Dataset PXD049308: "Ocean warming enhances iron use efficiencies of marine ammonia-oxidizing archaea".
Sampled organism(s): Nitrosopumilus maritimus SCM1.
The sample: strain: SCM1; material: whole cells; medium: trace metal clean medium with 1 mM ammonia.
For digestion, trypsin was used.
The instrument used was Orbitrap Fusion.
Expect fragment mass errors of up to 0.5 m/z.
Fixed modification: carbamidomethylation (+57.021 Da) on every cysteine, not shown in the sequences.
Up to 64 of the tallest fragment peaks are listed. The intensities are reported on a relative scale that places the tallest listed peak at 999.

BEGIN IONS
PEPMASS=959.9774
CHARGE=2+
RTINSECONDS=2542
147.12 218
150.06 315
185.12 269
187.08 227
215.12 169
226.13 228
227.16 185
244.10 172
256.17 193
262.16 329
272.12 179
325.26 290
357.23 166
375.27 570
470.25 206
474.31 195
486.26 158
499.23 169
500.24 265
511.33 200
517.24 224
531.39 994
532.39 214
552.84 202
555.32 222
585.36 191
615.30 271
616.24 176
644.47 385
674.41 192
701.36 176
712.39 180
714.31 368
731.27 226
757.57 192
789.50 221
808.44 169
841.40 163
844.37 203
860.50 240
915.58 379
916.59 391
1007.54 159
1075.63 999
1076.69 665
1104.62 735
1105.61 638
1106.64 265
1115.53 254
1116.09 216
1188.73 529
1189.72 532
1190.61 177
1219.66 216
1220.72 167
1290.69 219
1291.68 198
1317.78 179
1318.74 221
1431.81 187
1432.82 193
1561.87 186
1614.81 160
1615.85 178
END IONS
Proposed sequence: DVGSENEICGTLIGVIDK
Confidence in the match: 0.99
Bond coverage: 14 of 17; Protein: isopentenyl-diphosphate Delta-isomerase (Nmar_0313, A9A425); Protein positions: 108-125; Observed mass: 1917.940 Da; Residues whose order the peaks leave open: D1-V2, S4-E5, G10-T11
Assignments: 147.12 y1 +K, 262.16 y2 +D, 375.27 y3 +I, 474.31 y4 +V, 531.39 y5 +G, 644.47 y6 +I, 757.57 y7 +L, 915.58 y9 +GT, 1075.63 y10 +C, 1188.73 y11 +I, 1317.78 y12 +E, 1431.81 y13 +N, 215.12 b2 +DV, 272.12 b3 +G, 731.27 b7, 844.37 b8 +I, 357.23 y3-H2O, 470.25 b5-H2O, 585.36 b6-NH3, 714.31 b7-NH3, 187.08 a2, 244.10 a3 or y2-H2O, 532.39 y5 iso1, 1076.69 y10 iso1, 1432.82 y13 iso1